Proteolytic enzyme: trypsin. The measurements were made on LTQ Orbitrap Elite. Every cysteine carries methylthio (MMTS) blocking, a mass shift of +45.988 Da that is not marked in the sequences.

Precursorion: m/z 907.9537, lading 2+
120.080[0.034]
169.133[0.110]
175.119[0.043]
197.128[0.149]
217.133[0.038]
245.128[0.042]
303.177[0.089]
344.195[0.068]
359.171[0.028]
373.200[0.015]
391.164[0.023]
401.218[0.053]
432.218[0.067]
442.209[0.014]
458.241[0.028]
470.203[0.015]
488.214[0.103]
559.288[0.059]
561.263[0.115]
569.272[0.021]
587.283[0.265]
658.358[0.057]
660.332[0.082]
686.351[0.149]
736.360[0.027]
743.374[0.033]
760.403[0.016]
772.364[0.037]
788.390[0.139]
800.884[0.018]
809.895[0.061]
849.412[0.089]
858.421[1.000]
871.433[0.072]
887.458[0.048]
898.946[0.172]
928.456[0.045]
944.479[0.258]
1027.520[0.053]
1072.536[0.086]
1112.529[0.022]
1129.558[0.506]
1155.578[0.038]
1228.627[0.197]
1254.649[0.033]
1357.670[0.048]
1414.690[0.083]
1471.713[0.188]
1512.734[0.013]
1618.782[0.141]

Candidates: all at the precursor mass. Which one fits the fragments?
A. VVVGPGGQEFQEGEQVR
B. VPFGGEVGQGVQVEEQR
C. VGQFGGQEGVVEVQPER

Select B (VPFGGEVGQGVQVEEQR). Ion types: b and y; matched: 3 for A, 31 for B and 5 for C.

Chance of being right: 99%
Identified fragments: y1 = 175.119 | y2 = 303.177 | y3 = 432.218 | y4 = 561.263 | y5 = 660.332 | y6 = 788.390 | y7 = 887.458 | y8 = 944.479 | y9 = 1072.536 | y10 = 1129.558 | y11 = 1228.627 | y12 = 1357.670 | y13 = 1414.690 | y14 = 1471.713 | y14++ = 736.360 | y15 = 1618.782 | y15++ = 809.895 | y16++ = 858.421 | b2 = 197.128 | b3 = 344.195 | b4 = 401.218 | b5 = 458.241 | b6 = 587.283 | b7 = 686.351 | b8 = 743.374 | b9 = 871.433 | b10 = 928.456 | b11 = 1027.520 | b12 = 1155.578 | b13 = 1254.649 | b15 = 1512.734 | y10-NH3 = 1112.529 | y15-H2O++ = 800.884 | y16-H2O++ = 849.412 | b6-H2O = 569.272 | a2 = 169.133 | a6 = 559.288 | a7 = 658.358 | p-H2O++ = 898.946 | int(PF-CO) = 217.133 | int(PF) = 245.128 | int(PFGG) = 359.171 | int(FGGE) = 391.164 | int(PFGGE) = 488.214 | Imm-F = 120.080